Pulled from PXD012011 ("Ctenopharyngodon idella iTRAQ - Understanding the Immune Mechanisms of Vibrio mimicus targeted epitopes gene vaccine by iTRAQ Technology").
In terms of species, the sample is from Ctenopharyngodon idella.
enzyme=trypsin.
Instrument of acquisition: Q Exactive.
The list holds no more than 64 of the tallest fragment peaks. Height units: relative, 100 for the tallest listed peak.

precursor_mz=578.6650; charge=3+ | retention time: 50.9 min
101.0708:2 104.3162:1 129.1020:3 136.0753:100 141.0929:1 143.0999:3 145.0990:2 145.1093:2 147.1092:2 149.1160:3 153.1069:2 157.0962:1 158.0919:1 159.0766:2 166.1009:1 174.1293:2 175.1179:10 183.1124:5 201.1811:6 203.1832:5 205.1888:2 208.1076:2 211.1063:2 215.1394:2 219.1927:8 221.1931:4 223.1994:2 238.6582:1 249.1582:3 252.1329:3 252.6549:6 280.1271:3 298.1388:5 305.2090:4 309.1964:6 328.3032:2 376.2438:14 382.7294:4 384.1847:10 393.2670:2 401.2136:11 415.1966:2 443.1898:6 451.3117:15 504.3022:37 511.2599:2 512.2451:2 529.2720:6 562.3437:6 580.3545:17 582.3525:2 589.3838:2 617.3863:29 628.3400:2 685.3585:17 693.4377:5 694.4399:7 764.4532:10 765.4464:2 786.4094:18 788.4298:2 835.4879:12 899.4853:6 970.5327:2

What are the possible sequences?
(+304.21)-AQLFDGAFEK(+304.21) (confidence 0.90)

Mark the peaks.
immonium Q 101.0708
intact tag 305.2090
b1 376.2438
y1 451.3117
b2 504.3022
y2-H2O 562.3437
y2 580.3545
b3 617.3863
b4 764.4532

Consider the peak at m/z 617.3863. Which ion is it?
The peak at m/z 617.3863 is b3: the first 3 residues (AQL), charge 1+.

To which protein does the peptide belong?
Farnesyl pyrophosphate synthase (W5S548), residues 13 to 22.

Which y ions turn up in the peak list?
y1 and y2.

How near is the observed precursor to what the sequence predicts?
The calculated m/z equals 578.6609; accordingly, the error equals +7.0 ppm.